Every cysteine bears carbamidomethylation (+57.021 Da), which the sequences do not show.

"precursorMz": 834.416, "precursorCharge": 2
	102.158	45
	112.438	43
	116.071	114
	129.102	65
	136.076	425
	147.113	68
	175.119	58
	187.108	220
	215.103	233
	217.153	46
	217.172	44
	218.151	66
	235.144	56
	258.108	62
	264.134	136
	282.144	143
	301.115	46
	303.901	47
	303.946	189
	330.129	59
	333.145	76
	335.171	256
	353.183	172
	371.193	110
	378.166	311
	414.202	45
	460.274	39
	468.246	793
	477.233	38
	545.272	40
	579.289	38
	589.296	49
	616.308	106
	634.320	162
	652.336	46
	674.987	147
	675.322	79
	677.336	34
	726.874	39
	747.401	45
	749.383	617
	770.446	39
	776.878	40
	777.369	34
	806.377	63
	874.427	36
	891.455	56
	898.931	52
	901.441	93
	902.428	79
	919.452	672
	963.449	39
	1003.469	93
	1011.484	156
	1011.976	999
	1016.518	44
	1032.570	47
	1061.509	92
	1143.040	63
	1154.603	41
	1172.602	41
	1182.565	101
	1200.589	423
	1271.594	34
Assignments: y1 116.071, Y immonium 136.076, y2 187.108, int(QE) 258.108, int(PPS-H2O) 264.134, int(PPS) 282.144, y4-H2O 353.183, y4 371.193, y5 468.246, y7-H2O 634.320, y7 652.336, b5 677.336, y8 749.383, b14++ 776.878, b6 806.377, a7 891.455, b7-H2O 901.441, b7-NH3 902.428, b7 919.452, b8 1016.518, a10 1172.602, b10-H2O 1182.565, b10 1200.589
Leading candidate: KYQEQELPPSPPSAP (0.99)
Modified residues: none | Chemical formula: C75H114N18O25 | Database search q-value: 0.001 | Organism: Mus musculus | Precursor neutral mass: 1666.817 Da | Cleavage: one end was not made by the enzyme | Order taken from the database: K1-Q5, P9-S10, P12-S13

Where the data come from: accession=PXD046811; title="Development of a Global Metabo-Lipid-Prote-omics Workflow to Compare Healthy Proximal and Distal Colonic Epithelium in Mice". Sample origin: Mus musculus. Conditions of this sample: genotype: wild type; health: healthy. Digestion: trypsin. Spectra were recorded on Q Exactive HF-X using HCD fragmentation.